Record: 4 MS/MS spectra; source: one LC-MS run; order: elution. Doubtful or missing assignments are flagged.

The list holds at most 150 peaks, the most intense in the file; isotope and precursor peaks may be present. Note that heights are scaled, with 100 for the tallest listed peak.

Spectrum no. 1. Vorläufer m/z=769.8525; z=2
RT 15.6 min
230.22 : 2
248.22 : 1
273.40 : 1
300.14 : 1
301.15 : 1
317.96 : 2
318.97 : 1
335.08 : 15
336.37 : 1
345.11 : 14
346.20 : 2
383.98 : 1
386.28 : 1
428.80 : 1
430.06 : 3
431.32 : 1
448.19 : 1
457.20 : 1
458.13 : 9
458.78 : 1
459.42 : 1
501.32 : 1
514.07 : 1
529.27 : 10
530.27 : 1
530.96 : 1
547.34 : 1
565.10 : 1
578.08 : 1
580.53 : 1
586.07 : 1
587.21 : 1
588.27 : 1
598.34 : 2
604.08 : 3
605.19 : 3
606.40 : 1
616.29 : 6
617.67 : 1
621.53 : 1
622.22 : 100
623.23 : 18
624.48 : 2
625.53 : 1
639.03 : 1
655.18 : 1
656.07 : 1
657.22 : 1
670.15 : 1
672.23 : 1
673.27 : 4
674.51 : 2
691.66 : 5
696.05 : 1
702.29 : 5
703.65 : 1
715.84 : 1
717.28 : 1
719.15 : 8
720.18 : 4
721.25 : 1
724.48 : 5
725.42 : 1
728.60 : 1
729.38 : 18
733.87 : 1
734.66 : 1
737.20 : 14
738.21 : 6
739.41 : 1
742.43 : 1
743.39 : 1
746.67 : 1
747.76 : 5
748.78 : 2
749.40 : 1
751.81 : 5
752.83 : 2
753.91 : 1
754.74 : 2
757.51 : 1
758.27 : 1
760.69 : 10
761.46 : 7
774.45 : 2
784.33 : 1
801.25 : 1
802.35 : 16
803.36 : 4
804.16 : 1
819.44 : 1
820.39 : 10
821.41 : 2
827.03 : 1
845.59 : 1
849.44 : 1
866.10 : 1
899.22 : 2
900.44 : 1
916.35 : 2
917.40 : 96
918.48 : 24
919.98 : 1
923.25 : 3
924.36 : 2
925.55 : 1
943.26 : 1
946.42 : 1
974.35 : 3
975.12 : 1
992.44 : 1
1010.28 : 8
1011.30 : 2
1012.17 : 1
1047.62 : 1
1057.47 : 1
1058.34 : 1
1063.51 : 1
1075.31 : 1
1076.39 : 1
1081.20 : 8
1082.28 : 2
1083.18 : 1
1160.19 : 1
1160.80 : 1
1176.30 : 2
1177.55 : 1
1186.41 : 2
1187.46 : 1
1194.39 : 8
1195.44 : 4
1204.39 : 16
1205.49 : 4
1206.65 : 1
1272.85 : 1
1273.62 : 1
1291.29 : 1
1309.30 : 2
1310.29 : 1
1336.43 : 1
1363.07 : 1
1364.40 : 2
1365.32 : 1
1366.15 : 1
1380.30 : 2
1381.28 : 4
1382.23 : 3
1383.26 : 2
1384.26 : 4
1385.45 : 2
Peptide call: [+229.1629]-DLASGEN[+0.9840]GTEC[+57.0215]R, probability 99%
Taxon: Mus musculus | Precursor neutral mass: 1537.690 Da | Residues the ladder does not order: T9-E10
Ion assignments: 335.08 y2; 345.11 b1; 430.06 a2; 458.13 b2; 529.27 b3; 530.27 b3 isotope; 604.08 y5-H2O; 605.19 y5-NH3; 616.29 b4; 622.22 y5; 623.23 y5 isotope; 673.27 b5; 719.15 y6-H2O; 737.20 y6; 738.21 y6 isotope; 760.69 parent-H2O²⁺; 802.35 b6; 803.36 b6 isotope; 899.22 b7-H2O; 917.40 b7; 918.48 b7 isotope; 923.25 y8; 924.36 y8 isotope; 974.35 b8; 1010.28 y9; 1011.30 y9 isotope; 1081.20 y10; 1082.28 y10 isotope; 1194.39 y11; 1195.44 y11 isotope; 1204.39 b10; 1205.49 b10 isotope; 1364.40 b11; 1365.32 b11 isotope

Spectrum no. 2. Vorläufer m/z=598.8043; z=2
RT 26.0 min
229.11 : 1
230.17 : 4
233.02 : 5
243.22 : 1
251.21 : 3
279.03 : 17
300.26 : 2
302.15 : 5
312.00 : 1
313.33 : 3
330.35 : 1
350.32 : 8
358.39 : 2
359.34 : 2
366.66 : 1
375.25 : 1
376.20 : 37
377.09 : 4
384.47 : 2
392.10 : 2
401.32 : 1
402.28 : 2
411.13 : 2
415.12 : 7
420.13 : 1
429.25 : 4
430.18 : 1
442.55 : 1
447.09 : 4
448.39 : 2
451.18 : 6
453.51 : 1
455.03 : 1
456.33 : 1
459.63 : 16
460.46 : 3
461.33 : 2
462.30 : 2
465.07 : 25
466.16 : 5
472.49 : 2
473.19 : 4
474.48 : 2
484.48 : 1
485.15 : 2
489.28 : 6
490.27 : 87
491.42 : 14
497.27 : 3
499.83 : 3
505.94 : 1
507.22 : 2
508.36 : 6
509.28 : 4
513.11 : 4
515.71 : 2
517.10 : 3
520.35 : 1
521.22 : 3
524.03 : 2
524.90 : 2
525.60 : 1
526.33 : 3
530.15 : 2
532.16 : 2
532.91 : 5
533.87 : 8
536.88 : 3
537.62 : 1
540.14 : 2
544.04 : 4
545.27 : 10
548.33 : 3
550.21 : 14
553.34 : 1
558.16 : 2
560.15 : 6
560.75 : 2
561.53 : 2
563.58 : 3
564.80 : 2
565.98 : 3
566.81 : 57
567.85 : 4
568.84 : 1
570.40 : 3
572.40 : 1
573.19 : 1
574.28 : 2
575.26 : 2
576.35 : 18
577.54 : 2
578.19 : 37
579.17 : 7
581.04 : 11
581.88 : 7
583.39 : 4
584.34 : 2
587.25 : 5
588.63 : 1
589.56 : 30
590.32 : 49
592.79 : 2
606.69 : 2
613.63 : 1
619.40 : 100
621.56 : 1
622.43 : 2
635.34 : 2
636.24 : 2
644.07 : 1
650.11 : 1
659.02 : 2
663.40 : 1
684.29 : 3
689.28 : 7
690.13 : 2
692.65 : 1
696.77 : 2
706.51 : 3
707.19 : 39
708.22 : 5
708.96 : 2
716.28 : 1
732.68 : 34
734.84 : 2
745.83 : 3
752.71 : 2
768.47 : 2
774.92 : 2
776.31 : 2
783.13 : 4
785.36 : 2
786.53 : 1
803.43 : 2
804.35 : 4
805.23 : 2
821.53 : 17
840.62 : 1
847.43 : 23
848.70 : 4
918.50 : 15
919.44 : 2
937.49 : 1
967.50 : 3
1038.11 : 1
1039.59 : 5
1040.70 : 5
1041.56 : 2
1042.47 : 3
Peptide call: YDADLENK[+229.1629], probability 99%
Precursor neutral mass: 1195.594 Da | Residues the ladder does not order: Y1-D2
Ion assignments: 279.03 b2; 376.20 y1; 377.09 y1 isotope; 447.09 b4-H2O; 459.63 y6²⁺; 465.07 b4; 466.16 b4 isotope; 490.27 y2; 491.42 y2 isotope; 550.21 a5; 560.15 b5-H2O; 578.19 b5; 579.17 b5 isotope; 589.56 parent-H2O²⁺; 619.40 y3; 689.28 b6-H2O; 690.13 b6-H2O isotope; 707.19 b6; 708.22 b6 isotope; 804.35 b7-NH3; 805.23 b7-NH3 isotope; 847.43 y5; 918.50 y6; 919.44 y6 isotope

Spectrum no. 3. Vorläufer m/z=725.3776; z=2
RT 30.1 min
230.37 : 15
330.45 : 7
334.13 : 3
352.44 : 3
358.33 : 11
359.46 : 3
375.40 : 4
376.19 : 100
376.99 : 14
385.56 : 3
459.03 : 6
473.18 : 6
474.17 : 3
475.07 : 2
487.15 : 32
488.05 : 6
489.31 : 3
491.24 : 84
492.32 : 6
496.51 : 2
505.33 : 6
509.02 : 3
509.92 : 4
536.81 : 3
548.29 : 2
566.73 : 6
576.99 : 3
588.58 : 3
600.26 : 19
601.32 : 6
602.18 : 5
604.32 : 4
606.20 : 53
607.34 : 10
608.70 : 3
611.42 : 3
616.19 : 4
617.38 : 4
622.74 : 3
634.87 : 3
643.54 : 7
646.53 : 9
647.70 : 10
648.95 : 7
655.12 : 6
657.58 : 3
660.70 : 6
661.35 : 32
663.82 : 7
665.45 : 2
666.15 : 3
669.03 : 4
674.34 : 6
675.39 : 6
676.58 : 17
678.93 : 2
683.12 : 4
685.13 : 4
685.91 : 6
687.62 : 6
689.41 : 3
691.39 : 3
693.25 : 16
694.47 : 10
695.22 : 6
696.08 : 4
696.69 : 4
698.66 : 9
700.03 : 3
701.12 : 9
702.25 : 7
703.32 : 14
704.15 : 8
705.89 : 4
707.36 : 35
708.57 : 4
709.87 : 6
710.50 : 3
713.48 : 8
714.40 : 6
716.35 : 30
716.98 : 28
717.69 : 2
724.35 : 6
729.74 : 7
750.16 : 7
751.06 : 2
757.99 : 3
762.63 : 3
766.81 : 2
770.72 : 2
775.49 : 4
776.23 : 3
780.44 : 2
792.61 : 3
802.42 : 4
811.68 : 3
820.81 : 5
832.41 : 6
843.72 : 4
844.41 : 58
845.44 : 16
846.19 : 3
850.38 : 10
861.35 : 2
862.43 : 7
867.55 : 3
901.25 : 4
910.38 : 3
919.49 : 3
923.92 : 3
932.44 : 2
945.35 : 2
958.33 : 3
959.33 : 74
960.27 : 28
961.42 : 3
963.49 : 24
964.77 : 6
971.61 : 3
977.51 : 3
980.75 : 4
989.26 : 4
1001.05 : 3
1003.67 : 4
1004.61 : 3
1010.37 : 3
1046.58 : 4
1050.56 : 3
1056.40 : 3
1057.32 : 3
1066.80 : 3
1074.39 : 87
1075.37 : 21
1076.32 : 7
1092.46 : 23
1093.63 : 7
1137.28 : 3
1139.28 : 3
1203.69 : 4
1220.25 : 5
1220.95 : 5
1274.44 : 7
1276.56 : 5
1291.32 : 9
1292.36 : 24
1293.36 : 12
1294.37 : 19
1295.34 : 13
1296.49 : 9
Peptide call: [+229.1629]-QELEDN[+0.9840]DK[+229.1629], probability 99%
Precursor neutral mass: 1448.741 Da | Residues the ladder does not order: E4-D5
Ion assignments: 358.33 b1 or y1-H2O; 376.19 y1; 376.99 y1 isotope; 487.15 b2; 488.05 b2 isotope; 491.24 y2; 492.32 y2 isotope; 600.26 b3; 601.32 b3 isotope; 606.20 y3; 607.34 y3 isotope; 703.32 y4-H2O; 704.15 y4-H2O isotope; 716.35 parent-H2O²⁺; 844.41 b5; 845.44 b5 isotope; 850.38 y5; 945.35 y6-H2O; 959.33 b6; 960.27 b6 isotope; 963.49 y6; 1056.40 b7-H2O; 1074.39 b7; 1075.37 b7 isotope; 1092.46 y7; 1093.63 y7 isotope

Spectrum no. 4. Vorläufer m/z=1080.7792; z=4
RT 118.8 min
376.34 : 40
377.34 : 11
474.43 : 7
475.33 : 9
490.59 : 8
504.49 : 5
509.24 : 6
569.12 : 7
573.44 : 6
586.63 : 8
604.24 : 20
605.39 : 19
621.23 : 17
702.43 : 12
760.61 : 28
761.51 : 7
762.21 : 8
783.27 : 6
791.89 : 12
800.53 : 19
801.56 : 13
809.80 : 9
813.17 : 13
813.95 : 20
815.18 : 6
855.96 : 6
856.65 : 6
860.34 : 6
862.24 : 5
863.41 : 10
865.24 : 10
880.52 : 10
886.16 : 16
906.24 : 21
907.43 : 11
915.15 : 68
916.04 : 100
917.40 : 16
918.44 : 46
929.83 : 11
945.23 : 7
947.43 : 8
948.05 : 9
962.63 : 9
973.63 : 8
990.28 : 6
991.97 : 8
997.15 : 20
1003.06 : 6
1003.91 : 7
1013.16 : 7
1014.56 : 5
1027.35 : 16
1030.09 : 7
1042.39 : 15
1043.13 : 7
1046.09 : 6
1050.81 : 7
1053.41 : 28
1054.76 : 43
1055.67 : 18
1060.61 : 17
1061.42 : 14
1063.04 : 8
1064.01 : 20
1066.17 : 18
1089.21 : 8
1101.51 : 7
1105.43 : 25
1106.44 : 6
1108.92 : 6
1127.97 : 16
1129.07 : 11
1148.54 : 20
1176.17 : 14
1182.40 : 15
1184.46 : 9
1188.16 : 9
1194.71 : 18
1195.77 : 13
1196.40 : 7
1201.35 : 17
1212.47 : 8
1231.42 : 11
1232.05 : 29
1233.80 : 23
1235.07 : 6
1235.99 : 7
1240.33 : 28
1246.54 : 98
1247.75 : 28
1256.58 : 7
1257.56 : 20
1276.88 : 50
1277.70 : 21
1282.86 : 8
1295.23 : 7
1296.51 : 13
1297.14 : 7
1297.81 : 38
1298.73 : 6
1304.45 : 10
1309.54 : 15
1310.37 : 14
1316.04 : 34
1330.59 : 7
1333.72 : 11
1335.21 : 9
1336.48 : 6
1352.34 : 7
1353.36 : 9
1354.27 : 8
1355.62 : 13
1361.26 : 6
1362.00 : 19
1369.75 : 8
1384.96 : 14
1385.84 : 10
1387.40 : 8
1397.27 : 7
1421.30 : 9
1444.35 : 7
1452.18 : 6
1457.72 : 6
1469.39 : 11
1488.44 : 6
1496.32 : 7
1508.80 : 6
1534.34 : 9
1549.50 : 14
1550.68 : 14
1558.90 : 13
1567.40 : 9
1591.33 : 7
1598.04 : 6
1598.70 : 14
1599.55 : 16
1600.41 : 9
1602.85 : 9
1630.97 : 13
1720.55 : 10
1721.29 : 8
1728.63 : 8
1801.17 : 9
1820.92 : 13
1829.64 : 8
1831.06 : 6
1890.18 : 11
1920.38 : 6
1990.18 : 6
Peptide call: [+229.1629]-VQGEAVSN[+0.9840]IQENTQTPTVQEESEEEEVDETGVEVK[+229.1629], probability 40% or [+229.1629]-VQGEAVSNIQENTQTPTVQEESEEEEVDETGVEVK[+229.1629] as its M+1 isotope, probability 20% or [+229.1629]-VQGEAVSNIQEN[+0.9840]TQTPTVQEESEEEEVDETGVEVK[+229.1629], probability 10% or [+229.1629]-VQ[+0.9840]GEAVSNIQENTQTPTVQEESEEEEVDETGVEVK[+229.1629], probability 5%
Precursor neutral mass: 4319.088 Da
Ion assignments for the leading candidate: 376.34 y1; 377.34 y1 isotope; 475.33 y2; 760.61 y5; 761.51 y5 isotope; 973.63 y7-NH3; 1014.56 b17²⁺; 1064.01 b18²⁺; 1246.54 y20²⁺; 1256.58 b10; 1257.56 b21²⁺; 1333.72 y10; 1558.90 b26²⁺; 1599.55 b27-H2O²⁺; 1721.29 b29-H2O²⁺

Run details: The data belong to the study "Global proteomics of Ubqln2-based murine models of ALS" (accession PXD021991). The study's record names Homo sapiens and Mus musculus. Conditions of this sample: material: hippocampus; tmt channels: Ubqln2 knockout and wild type littermates mixed; method: TMT10-plex SPS-MS3, Orbitrap Fusion; fraction: 4. Proteolysis: trypsin. Method used for fragmentation: CID. Fragments were measured at unit resolution, so match them within 0.5 m/z.